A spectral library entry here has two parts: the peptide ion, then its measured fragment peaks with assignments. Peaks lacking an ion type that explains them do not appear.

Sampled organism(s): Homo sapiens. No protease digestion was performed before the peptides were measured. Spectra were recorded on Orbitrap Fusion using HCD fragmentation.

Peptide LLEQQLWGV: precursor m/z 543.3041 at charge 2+
<pre>
> 968.519 25 b8+
> 911.497 71 b7+
> 894.473 8 b7-NH3+
> 893.488 4 b7-H2O+
> 725.418 47 b6+
> 708.394 7 b6-NH3+
> 697.422 5 a6+
> 612.335 28 b5+
> 602.330 9 y5+
> 595.311 4 b5-NH3+
> 534.297 5 precursor-H2O++
> 499.251 8 internal-LEQQ
> 484.277 13 b4+
> 474.271 13 y4+
> 466.266 4 b4-H2O+
> 386.167 7 internal-EQQ
> 371.192 5 internal-LEQ
> 370.208 5 internal-QQL
> 368.156 12 internal-EQQ-H2O
> 361.187 41 y3+
> 356.218 8 b3+
> 353.182 9 internal-LEQ-H2O
> 300.171 10 internal-LW
> 272.176 4 internal-LW-CO
> 258.108 8 internal-EQ
> 257.124 11 internal-QQ
> 244.108 7 internal-WG
> 243.134 9 internal-LE
> 242.150 5 internal-QL
> 240.098 21 internal-EQ-H2O
> 227.175 23 b2+
> 215.139 4 internal-LE-CO
> 199.180 32 a2+
> 175.108 100 y2+
> 159.092 73 imm W
> 157.097 8 y2-H2O+
> 118.086 40 y1+
> 101.071 9 imm Q
> 86.096 74 imm L/I
> 84.044 12 imm E-H2O
</pre>
Confidence: high

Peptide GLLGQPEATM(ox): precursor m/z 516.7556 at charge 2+
<pre>
> 867.456 7 b9+
> 862.396 3 y8+
> 766.408 6 b8+
> 749.313 10 y7+
> 731.301 3 y7-H2O+
> 695.372 3 b7+
> 692.292 3 y6+
> 564.234 100 y5+
> 546.223 11 y5-H2O+
> 507.751 4 precursor-H2O++
> 500.235 3 y5-CH4SO+
> 469.277 35 b5+
> 452.250 11 b5-NH3+
> 441.282 8 a5+
> 399.188 5 internal-PEAT
> 341.218 6 b4+
> 338.138 10 y3+
> 320.128 5 y3-H2O+
> 299.172 9 internal-LGQ
> 298.140 11 internal-PEA
> 284.197 13 b3+
> 267.101 22 y2+
> 249.090 3 y2-H2O+
> 227.176 3 internal-LL
> 227.103 14 internal-PE
> 203.103 3 y2-CH4SO+
> 199.181 5 internal-LL-CO
> 199.108 8 internal-PE-CO
> 186.087 4 internal-GQ
> 171.113 18 b2+
> 166.053 36 y1+
> 143.118 23 a2+
> 102.055 4 imm E
> 101.071 5 imm Q
> 86.096 61 imm L/I
> 84.044 5 imm E-H2O
</pre>
Confidence: high

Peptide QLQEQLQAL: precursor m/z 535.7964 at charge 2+
<pre>
> 939.498 12 b8+
> 922.469 5 b8-NH3+
> 868.451 32 b7+
> 851.433 8 b7-NH3+
> 850.441 5 b7-H2O+
> 740.393 17 b6+
> 723.371 9 b6-NH3+
> 722.382 5 b6-H2O+
> 627.310 30 b5+
> 609.299 15 b5-H2O+
> 526.795 5 precursor-H2O++
> 499.252 13 b4+
> 482.226 10 b4-NH3+
> 481.240 11 b4-H2O+
> 444.282 5 y4+
> 386.167 8 internal-QEQ
> 370.208 13 b3+
> 368.156 5 internal-QEQ-H2O
> 353.182 24 b3-NH3+
> 352.198 7 b3-H2O+
> 331.198 10 y3+
> 313.187 9 y3-H2O+
> 258.109 12 internal-QE
> 242.150 20 b2+
> 240.098 8 internal-QE-H2O
> 225.123 7 b2-NH3+
> 224.139 8 b2-H2O+
> 214.155 8 a2+
> 203.139 54 y2+
> 132.102 50 y1+
> 101.071 39 a1+
> 86.096 100 imm L/I
> 84.044 39 imm E-H2O
</pre>
Confidence: high